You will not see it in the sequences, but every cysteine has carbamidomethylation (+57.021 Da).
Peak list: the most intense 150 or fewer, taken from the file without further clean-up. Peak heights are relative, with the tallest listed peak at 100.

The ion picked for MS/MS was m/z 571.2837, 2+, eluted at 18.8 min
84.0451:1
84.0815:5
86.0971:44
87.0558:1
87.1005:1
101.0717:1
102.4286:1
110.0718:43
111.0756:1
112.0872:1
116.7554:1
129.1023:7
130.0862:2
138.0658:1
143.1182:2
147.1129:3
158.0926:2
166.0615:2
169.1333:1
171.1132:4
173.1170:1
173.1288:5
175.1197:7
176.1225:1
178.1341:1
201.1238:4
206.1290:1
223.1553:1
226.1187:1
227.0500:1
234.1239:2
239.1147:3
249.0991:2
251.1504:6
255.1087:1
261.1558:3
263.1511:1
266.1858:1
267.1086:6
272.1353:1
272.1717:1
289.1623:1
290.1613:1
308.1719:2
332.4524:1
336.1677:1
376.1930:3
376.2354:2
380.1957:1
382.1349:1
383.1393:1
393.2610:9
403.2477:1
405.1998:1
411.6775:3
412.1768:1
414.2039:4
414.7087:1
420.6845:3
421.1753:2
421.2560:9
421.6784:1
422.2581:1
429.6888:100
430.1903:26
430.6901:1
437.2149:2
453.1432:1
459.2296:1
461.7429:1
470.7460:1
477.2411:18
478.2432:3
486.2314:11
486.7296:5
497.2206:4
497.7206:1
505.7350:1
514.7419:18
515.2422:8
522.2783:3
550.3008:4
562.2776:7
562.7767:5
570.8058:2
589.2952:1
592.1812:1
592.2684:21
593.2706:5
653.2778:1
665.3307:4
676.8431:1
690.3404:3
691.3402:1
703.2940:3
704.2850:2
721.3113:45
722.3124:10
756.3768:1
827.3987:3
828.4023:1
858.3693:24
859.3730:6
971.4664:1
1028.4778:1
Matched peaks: y1 (175.1197), y2 (289.1623), y3 (376.1930), y4 (477.2411), y5 (592.2684), y6 (721.3113), y7 (858.3693), y7++ (429.6888), y8++ (486.2314), y9 (1028.4778), y9++ (514.7419), b2 (171.1132), b4 (421.2560), b5 (550.3008), b6 (665.3307), y1-NH3 (158.0926), y2-NH3 (272.1353), y4-H2O (459.2296), y6-H2O (703.2940), y6-NH3 (704.2850), y7-H2O++ (420.6845), y7-NH3++ (421.1753), y9-H2O++ (505.7350), b3-H2O (266.1858), b4-H2O (403.2477), a2 (143.1182), a4 (393.2610), precursor-H2O++ (562.2776), internal IH-CO (223.1553), internal HE-CO (239.1147), internal HE-H2O (249.0991), internal IH (251.1504), internal HE (267.1086), internal GIH (308.1719), internal IHE (380.1957), internal HED (382.1349), internal GIHE (437.2149), immonium E-H2O (84.0451), immonium L/I (86.0971), immonium N (87.0558), immonium H (110.0718), immonium R-NH3 (112.0872), immonium L/I M+1 (87.1005), immonium H M+1 (111.0756), y1 M+1 (176.1225), y7-NH3++ M+1 (421.6784), b4 M+1 (422.2581), y7++ M+1 (430.1903), y7++ M+2 (430.6901), y4 M+1 (478.2432), y8++ M+1 (486.7296), y9++ M+1 (515.2422), precursor-H2O++ M+1 (562.7767), y5 M+1 (593.2706), y6 M+1 (722.3124), y7 M+1 (859.3730)
Hits:
* LGIHEDTSNR (99%)
Chemical formula: C46H76N16O18
Calculated mass: 1140.5523 Da
Precursor mass error: +0.4 ppm
Bond coverage: 9 of 9
Protein: Heat shock protein HSP90 (TGGT1_288380, A0A125YVB6)
Protein's organism: Toxoplasma gondii
Neutral mass: 1140.553 Da

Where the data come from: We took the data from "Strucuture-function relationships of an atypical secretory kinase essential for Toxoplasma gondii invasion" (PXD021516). The sample originates from Toxoplasma gondii GT1. Toxoplasma gondii tachyzoites with the rhoptry kinase RON13 knocked down were compared with parental parasites. RON4 was immunoprecipitated and analysed by mass spectrometry to study the RON complex. The study aims to show how RON13 affects phosphorylation and invasion. The peptides come from proteins digested with trypsin. Mass spectrometer used: Q Exactive Plus.